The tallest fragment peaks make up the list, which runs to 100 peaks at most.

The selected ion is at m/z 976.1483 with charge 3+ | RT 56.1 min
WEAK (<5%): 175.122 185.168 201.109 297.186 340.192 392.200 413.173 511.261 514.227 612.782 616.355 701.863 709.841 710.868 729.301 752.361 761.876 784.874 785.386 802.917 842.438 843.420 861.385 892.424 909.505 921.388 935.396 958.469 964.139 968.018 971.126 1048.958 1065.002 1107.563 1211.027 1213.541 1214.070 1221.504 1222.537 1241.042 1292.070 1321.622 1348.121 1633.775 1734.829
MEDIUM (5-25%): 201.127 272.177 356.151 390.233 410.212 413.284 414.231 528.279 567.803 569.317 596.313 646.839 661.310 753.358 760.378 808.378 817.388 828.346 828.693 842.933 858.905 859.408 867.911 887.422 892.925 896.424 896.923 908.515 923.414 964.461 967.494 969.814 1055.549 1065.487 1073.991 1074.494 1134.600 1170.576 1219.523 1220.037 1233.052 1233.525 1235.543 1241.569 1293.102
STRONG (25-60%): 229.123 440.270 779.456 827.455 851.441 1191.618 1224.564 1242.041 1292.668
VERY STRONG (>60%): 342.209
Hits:
* LLGLLHC[Carbamidomethyl]EEC[Carbamidomethyl]PPSQTGPEEPLEPAPR 90%
Mods: carbamidomethylation on C7 and carbamidomethylation on C10
Chemical formula: C126H200N34O42S2
Theoretical neutral mass: 2925.4001 Da
Precursor error: +7.9 ppm
Cleavages seen: 11 of 25
Species: Homo sapiens
Observed mass: 2925.423 Da
Fragment ions:
  175.122 y1+
  272.177 y2+
  440.270 y4+
  569.317 y5+
  779.456 y7+
  390.233 y7++
  1134.600 y10+
  567.803 y10++
  1191.618 y11+
  596.313 y11++
  1292.668 y12+
  646.839 y12++
  710.868 y13++
  802.917 y15++
  851.441 y16++
  701.863 y13-H2O++
  842.438 y16-H2O++
  842.933 y16-NH3++
  1170.576 b21-H2O++
  340.192 internal EPL
  356.151 internal PEE
  410.212 internal PPSQ
  413.173 internal GPEE
  511.261 internal PPSQT

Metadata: The sample material stems from Homo sapiens. How were the ions fragmented? By HCD.